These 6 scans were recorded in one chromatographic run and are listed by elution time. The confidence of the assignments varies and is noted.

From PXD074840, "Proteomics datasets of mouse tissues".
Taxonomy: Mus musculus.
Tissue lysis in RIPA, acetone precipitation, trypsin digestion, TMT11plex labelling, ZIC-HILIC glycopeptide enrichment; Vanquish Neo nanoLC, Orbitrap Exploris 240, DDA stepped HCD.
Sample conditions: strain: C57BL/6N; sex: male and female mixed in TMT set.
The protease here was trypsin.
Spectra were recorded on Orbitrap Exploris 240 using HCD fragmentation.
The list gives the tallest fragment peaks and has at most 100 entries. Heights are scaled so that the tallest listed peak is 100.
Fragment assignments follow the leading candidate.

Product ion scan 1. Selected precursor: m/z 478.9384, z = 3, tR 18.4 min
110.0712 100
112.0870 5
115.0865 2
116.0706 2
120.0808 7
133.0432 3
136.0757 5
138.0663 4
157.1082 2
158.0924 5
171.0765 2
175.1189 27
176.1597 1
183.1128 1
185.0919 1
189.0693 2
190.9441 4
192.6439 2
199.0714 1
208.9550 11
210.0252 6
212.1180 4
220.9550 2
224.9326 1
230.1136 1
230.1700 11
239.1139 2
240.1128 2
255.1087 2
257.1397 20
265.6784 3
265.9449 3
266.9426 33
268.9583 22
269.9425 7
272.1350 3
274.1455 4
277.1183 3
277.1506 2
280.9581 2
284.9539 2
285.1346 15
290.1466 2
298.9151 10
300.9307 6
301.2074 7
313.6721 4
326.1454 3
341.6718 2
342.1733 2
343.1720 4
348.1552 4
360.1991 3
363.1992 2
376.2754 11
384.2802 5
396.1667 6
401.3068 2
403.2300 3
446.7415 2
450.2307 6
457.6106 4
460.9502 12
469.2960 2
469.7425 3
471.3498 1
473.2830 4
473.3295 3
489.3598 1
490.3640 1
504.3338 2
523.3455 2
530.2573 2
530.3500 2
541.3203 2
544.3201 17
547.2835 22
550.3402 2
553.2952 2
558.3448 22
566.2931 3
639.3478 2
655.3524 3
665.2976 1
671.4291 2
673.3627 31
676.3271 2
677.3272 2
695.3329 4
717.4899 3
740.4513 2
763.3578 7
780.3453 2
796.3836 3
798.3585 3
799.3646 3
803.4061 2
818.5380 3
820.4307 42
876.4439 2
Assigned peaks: no ion series assigned
Candidate peptides: no peptide assigned

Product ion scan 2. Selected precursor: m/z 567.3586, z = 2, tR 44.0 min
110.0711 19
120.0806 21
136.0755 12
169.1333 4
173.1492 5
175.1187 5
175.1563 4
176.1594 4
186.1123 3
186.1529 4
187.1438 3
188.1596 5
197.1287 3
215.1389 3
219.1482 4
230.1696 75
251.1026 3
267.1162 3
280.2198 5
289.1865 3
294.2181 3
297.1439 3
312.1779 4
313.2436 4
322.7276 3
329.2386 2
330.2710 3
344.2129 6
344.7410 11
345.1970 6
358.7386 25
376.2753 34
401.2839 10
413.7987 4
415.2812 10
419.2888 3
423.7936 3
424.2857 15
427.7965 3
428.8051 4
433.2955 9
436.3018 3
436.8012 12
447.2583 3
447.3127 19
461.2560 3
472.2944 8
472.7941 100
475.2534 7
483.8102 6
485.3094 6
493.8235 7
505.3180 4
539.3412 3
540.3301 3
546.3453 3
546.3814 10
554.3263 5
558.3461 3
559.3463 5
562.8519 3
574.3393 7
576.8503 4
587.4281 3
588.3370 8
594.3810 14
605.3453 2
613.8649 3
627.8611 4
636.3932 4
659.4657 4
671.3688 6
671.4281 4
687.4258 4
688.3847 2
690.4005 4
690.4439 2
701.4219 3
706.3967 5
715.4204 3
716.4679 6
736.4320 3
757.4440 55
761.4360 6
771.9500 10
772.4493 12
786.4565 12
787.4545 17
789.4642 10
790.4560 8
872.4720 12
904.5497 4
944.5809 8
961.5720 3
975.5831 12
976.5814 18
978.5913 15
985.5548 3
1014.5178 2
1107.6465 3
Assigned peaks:
376.2753	y1 +K[+229.1629]
433.2955	y2 +G
546.3814	y3 +I
659.4657	y4 +I
215.1389	b2 +TL
475.2534	b4 +YP
588.3370	b5 +I
701.4219	b6 +I
197.1287	b2-H2O
187.1438	a2
447.2583	a4
136.0755	imm Y
230.1696	tag ion
Candidate peptides: {"TLYPIIGK[+229.1629]": "30%", "[+229.1629]-MLGGLGK[+229.1629]": "25%", "anything else": "45%"}
More than one sequence is compatible with the scan.

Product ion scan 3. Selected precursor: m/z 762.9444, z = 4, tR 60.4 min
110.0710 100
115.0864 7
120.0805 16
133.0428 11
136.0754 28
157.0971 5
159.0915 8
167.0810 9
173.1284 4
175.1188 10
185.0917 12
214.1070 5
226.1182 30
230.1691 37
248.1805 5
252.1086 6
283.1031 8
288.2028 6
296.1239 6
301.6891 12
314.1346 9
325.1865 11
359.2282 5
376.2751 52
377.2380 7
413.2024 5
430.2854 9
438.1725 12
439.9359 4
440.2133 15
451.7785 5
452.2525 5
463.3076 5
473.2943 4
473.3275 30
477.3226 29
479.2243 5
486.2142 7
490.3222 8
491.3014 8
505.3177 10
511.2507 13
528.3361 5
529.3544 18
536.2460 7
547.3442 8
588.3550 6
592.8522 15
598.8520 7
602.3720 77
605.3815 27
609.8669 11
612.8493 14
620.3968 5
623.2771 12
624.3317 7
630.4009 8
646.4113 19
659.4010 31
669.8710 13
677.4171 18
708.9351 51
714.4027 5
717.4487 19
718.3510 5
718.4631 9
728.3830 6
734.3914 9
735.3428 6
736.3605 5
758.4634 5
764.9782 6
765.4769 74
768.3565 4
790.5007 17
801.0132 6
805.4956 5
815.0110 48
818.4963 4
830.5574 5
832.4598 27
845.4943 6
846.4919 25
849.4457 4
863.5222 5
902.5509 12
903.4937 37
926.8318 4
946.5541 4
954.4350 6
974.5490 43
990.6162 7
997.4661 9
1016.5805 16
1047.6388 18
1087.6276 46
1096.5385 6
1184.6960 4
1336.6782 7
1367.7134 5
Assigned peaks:
376.2751	y1 +K[+229.1629]
505.3177	y2 +E
602.3720	y3 +P
301.6891	y3(2+)
758.4634	y5 +GV
845.4943	y6 +S
473.2943	b3 +[+229.1629]-ATA
830.5574	b4 +K[+229.1629]
528.3361	b6(2+) +PQ
609.8669	b7(2+) +Y
659.4010	b8(2+) +V
708.9351	b9(2+) +V
765.4769	b10(2+) +L
815.0110	b11(2+) +V
296.1239	internal-PSE-H2O
314.1346	internal-PSE
413.2024	internal-VPSE
136.0754	imm Y
230.1691	tag ion
Candidate peptides: {"[+229.1629]-ATAK[+229.1629]PQYVVLVPSEVYSGVPEK[+229.1629]": "99%"}
Calculated monoisotopic mass: 3047.7516 Da
Mass error: -1.0 ppm
Matched intensity: 32%

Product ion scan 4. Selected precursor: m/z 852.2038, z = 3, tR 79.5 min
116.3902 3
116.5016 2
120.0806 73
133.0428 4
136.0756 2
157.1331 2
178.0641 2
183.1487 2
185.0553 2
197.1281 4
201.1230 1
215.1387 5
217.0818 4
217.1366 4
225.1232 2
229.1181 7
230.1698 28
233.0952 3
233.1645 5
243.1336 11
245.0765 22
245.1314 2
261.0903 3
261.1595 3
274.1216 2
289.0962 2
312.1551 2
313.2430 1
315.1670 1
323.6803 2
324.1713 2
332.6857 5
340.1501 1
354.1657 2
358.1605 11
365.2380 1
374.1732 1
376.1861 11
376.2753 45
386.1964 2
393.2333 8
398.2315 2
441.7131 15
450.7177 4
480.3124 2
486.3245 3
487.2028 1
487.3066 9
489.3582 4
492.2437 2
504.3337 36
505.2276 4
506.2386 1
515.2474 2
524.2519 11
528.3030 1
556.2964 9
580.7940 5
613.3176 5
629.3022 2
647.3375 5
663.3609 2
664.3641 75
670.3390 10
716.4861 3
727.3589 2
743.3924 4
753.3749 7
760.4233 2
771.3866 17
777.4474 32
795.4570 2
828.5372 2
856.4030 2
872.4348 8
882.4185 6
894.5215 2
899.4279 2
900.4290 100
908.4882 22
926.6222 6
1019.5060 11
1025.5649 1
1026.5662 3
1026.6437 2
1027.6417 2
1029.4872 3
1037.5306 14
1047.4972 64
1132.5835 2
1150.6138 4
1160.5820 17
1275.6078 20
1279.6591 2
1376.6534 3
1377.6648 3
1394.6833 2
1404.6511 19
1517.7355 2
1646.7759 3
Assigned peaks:
376.2753	y1 +K[+229.1629]
489.3582	y2 +I
716.4861	y4 +NL
926.6222	y6 +PI
157.1331	a2
136.0756	imm Y
230.1698	tag ion
Candidate peptides: {"IALALK[+229.1629]GIDYEIVPINLIK[+229.1629]": "25%", "[+229.1629]-LISTRK[+229.1629]PEEIRGGGLLK[+229.1629]": "15%", "anything else": "60%"}
More than one sequence is compatible with the scan.

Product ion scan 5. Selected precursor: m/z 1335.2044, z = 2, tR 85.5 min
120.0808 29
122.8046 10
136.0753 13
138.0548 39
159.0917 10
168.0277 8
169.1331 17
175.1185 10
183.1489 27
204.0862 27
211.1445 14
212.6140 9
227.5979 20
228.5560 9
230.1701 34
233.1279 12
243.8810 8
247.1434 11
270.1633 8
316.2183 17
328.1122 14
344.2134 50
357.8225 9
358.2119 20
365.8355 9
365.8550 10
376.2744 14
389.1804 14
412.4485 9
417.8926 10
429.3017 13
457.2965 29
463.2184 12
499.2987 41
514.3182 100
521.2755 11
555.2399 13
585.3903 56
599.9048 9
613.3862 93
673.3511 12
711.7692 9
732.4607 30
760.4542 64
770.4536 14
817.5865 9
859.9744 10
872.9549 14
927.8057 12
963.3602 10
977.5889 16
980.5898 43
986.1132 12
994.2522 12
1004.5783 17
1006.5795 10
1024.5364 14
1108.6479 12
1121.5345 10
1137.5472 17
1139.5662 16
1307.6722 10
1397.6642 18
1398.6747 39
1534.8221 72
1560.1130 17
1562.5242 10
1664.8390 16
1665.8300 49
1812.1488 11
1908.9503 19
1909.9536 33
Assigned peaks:
175.1185	y1 +R
1137.5472	y9
1397.6642	y11 +PY
1664.8390	y14 +PVA
1908.9503	y16 +PF
344.2134	b1 +[+229.1629]-N
457.2965	b2 +L
514.3182	b3 +G
613.3862	b4 +V
760.4542	b5 +F
1004.5783	b7 +PF
316.2183	a1
429.3017	a2
585.3903	a4
732.4607	a5
389.1804	internal-PYQ
120.0808	imm F
136.0753	imm Y
230.1701	tag ion
1398.6747	y11 iso1
1665.8300	y14 iso1
1909.9536	y16 iso1
Candidate peptides: {"[+229.1629]-NLGVFPFPVAPYPYQLC[+57.0215]AVMR via the M+1 peak": "90%"}
Calculated monoisotopic mass: 2667.3908 Da
Matched intensity: 50%

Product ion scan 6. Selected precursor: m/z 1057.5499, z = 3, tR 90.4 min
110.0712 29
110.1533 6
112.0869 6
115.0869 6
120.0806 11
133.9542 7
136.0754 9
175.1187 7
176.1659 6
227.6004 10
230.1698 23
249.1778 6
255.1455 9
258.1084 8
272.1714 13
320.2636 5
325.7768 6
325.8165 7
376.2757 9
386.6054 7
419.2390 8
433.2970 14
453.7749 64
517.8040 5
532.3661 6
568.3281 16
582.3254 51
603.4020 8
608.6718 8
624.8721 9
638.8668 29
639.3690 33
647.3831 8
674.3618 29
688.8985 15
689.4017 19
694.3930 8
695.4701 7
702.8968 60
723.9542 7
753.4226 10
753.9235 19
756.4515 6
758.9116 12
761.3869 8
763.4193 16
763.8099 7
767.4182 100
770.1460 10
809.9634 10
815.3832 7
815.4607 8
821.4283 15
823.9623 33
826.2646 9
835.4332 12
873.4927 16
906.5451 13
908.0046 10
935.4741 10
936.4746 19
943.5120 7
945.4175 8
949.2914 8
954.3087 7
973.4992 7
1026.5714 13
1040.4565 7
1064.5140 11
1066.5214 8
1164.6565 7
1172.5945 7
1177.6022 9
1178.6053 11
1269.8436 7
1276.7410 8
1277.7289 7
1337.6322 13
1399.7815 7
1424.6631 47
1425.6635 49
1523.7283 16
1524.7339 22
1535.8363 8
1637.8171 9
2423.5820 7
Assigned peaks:
175.1187	y1 +R
272.1714	y2 +P
419.2390	y3 +F
674.3618	y6 +PSA
821.4283	y7 +F
935.4741	y8 +N
1064.5140	y9 +E
1177.6022	y10 +I
1337.6322	y11 +C[+57.0215]
1424.6631	y12 +S
1523.7283	y13 +V
906.5451	b4
453.7749	b4(2+)
517.8040	b5(2+) +Q
582.3254	b6(2+) +E
638.8668	b7(2+) +L
702.8968	b8(2+) +Q
767.4182	b9(2+) +E
823.9623	b10(2+) +I
873.4927	b11(2+) +V
255.1455	y2-NH3
758.9116	b9-NH3(2+)
908.0046	b12-H2O(2+)
258.1084	internal-QE
112.0869	imm R-NH3
120.0806	imm F
230.1698	tag ion
639.3690	b7(2+) iso1
936.4746	y8 iso1
1178.6053	y10 iso1
1425.6635	y12 iso1
1524.7339	y13 iso1
Candidate peptides: {"[+229.1629]-FK[+229.1629]GDQELQEIVSC[+57.0215]IENFPSAFPR via the M+1 peak": "99%"}
Calculated monoisotopic mass: 3168.6320 Da
Matched intensity: 61%